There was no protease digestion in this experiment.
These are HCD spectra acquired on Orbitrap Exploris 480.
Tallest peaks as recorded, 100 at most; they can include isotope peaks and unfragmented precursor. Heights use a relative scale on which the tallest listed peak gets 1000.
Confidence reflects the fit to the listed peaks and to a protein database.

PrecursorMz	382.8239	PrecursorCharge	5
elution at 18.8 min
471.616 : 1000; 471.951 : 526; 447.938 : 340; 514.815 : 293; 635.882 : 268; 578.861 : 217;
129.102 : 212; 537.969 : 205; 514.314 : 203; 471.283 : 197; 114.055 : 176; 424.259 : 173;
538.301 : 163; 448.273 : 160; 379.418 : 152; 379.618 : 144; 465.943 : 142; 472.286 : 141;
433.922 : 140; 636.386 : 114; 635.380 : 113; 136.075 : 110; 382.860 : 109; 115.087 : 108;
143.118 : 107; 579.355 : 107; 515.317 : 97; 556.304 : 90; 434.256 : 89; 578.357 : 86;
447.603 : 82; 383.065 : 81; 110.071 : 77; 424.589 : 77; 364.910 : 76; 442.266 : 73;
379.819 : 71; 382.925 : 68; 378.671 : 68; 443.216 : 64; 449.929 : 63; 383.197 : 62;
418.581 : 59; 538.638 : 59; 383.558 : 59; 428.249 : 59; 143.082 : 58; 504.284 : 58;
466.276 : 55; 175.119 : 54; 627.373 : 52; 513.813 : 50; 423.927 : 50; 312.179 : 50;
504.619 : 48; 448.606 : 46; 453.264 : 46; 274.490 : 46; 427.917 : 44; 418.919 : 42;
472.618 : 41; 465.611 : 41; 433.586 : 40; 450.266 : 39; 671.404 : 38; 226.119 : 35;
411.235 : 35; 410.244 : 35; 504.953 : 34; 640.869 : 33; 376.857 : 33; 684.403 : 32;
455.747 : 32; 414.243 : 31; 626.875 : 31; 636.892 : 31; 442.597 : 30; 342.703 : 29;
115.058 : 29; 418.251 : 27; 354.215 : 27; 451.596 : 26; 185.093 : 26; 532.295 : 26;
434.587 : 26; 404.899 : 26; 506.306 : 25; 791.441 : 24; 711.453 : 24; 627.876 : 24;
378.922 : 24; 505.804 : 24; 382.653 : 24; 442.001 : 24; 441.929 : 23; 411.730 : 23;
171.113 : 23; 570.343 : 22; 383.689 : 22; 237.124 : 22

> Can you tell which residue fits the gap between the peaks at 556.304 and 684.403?
The separation is 128.099, consistent with lysine (K) at residue mass 128.095.

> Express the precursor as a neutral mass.
1909.083 Da, where the mass equals 5 times (m/z − 1.00728).

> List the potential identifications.
1. KGLTYLREKHKIMHR, 99%

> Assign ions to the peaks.
  110.071 Imm-H
  136.075 Imm-Y
  175.119 y(1)
  274.490 y(6)(3+)
  312.179 y(2)
  342.703 y(5)(2+)
  379.418 parent-17(5+)
  379.618 parent-17(5+) 13C
  379.819 parent-17(5+) 13C2
  411.235 y(6)(2+)
  443.216 y(3)
  449.929 y(10)(3+)
  450.266 y(10)(3+) 13C
  504.284 y(11)(3+)
  504.619 y(11)(3+) 13C
  504.953 y(11)(3+) 13C2
  537.969 y(12)(3+)
  538.301 y(12)(3+) 13C
  538.638 y(12)(3+) 13C2
  556.304 y(4)
  684.403 y(5)
  791.441 b(13)-17(2+)

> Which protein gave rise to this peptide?
Dual specificity mitogen-activated protein kinase kinase 1 (MAP2K1, Q02750, Homo sapiens), residues 175 to 189.

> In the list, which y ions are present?
y1, y2, y3, y4, y5, y6, y10, y11 and y12.